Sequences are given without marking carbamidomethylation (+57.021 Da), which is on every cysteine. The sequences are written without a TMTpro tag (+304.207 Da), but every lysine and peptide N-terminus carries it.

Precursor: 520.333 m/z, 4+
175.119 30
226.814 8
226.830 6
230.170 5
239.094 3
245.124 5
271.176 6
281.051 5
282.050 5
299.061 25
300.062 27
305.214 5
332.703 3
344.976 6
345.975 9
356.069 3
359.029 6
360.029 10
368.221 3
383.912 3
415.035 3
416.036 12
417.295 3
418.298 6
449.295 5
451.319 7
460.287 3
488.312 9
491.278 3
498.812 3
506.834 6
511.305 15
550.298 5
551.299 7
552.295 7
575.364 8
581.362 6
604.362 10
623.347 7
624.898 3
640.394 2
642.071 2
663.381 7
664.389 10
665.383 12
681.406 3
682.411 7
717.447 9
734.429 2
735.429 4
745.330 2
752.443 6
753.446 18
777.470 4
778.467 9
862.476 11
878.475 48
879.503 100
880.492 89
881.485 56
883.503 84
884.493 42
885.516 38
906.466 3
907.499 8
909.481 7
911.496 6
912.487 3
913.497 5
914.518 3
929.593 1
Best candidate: EGILLVHEKK - good
Monoisotopic mass: 2077.3081 Da | Explained intensity: 6% | Backbone bonds with an ion: 7 of 9 | Neutral mass: 2077.303 Da | Order not fixed by the main ion series: E1-G2, E8-K9
Interpreted peaks:
| m/z | ion |
|---|---|
| 305.214 | tag ion |
| 383.912 | y4+++ |
| 451.319 | y1 |
| 491.278 | b2 |
| 506.834 | y3++ |
| 575.364 | y4++ |
| 604.362 | b3 |
| 624.898 | y5++ |
| 717.447 | b4 |
| 929.593 | b6 |

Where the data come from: The sample was taken from Bdellovibrio bacteriovorus HD100. Experimental condition: strain: HD100 and K-12 MG1655; material: cell pellet; genotype: wild type; medium: Ca/HEPES buffer. The protease here was trypsin. The instrument used was Orbitrap Fusion Lumos.